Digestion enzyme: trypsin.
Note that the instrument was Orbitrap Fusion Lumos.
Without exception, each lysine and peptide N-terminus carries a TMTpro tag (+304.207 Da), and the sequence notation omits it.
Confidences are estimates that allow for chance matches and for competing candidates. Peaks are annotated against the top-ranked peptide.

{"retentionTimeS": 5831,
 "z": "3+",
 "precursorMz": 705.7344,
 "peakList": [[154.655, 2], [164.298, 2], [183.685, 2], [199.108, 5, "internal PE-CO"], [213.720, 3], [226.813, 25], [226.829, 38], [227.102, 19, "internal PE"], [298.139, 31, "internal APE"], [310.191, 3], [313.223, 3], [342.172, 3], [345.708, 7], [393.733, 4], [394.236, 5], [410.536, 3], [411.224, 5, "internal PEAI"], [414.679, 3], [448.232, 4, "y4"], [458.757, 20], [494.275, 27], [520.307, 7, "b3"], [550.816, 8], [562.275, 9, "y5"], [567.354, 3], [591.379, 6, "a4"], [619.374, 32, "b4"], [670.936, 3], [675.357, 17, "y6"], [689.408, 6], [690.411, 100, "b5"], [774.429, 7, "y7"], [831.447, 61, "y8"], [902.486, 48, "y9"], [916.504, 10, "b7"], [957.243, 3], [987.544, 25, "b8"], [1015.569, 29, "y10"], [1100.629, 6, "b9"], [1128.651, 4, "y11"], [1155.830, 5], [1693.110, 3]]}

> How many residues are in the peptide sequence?
Residues: 19.

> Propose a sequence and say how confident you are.
SAGVAPEAILAGVINAMAR (confident)